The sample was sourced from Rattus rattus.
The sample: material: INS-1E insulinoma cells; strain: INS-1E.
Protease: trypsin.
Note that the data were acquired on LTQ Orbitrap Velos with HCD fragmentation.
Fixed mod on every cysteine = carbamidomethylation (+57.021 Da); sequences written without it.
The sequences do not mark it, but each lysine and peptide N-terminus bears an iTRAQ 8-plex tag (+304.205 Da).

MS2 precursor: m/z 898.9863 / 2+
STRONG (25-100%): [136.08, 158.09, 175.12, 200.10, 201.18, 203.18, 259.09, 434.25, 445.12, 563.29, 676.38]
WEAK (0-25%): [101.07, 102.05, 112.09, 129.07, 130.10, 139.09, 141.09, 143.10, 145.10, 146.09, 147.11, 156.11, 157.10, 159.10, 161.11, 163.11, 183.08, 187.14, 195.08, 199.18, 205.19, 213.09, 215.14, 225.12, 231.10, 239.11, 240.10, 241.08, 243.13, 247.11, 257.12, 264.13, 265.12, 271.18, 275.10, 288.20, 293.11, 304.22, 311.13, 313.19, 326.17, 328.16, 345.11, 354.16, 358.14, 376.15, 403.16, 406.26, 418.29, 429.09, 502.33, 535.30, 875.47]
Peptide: EELAQQYETILR [0.99]
Mods: only the fixed ones | Molecular formula: C72[13C]7H129N20[15N]O26 | Monoisotopic mass: 1795.9623 Da | Matched intensity: 36% | Backbone bonds with an ion: 7 of 11 | Precursor neutral mass: 1795.958 Da | Residues the ladder does not order: A4-Q5, Q6-E8, T9-I10
Matched peaks: 101.07 is Q immonium; 102.05 is E immonium; 112.09 is R-NH3 immonium; 136.08 is Y immonium; 158.09 is y1-NH3; 175.12 is y1; 271.18 is y2-NH3; 288.20 is y2; 313.19 is LAQ internal; 328.16 is AQQ internal; 406.26 is a1; 434.25 is b1; 502.33 is y4; 535.30 is a2; 563.29 is b2; 676.38 is b3; 875.47 is b5